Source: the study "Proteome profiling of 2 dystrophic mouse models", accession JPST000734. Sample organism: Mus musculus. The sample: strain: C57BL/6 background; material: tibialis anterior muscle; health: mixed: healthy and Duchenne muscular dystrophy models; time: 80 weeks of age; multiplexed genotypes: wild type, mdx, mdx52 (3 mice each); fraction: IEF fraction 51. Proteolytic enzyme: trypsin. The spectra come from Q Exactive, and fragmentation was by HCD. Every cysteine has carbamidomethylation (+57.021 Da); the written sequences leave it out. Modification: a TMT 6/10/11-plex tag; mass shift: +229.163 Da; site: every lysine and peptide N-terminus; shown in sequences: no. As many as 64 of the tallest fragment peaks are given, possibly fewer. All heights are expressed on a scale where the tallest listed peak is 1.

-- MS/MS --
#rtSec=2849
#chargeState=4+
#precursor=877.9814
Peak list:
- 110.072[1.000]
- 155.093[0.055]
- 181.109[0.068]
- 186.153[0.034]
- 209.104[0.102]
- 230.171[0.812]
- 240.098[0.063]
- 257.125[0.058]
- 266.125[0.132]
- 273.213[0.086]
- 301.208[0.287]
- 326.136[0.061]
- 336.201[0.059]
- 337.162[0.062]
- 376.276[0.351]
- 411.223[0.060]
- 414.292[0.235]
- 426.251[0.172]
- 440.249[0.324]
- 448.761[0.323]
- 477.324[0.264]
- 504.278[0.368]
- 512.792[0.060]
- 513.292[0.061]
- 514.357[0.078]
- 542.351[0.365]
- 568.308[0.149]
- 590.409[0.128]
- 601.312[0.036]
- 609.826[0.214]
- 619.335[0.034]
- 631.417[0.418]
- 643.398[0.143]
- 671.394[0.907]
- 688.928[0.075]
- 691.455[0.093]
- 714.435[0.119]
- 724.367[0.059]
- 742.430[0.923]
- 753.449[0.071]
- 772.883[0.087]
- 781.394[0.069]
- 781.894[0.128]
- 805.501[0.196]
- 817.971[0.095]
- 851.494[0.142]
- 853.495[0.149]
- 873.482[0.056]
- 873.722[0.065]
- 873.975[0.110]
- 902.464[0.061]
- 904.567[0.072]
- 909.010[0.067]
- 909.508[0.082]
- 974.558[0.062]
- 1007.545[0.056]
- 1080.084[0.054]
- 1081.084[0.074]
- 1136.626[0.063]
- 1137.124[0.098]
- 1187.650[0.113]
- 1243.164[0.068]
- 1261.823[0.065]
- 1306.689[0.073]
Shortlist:
1) ALQEAHQQTLDDLQ[-17.0265]AEEDKVNTLTK [long shot]
Fragment ions: imm. H = 110.072, internal AH-CO = 181.109, internal AH = 209.104, tag ion = 230.171, internal QQ = 257.125, internal HQ = 266.125, a1 = 273.213, b1 = 301.208, internal AHQ = 337.162, y1 = 376.276, b2 = 414.292, b6++ = 440.249, y2 = 477.324, b7++ = 504.278, a3 = 514.357, b3 = 542.351, b8++ = 568.308, y3 = 590.409, b9-H2O++ = 609.826, y7++ = 631.417, a4 = 643.398, b4 = 671.394, y8++ = 688.928, y4 = 691.455, a5 = 714.435, b11-NH3++ = 724.367, b5 = 742.430, y9++ = 753.449, b12-H2O++ = 781.394, b12-NH3++ = 781.894, y5 = 805.501, y10++ = 817.971, y11++ = 853.495, precursor-NH3++++ = 873.722, precursor-NH3++++ isotope = 873.975, b14++ = 902.464, y6 = 904.567, y12++ = 909.010, y12++ isotope = 909.508, b7 = 1007.545, y16++ = 1137.124, y17++ = 1187.650, y18-NH3++ = 1243.164, y7 = 1261.823, y19-H2O++ = 1306.689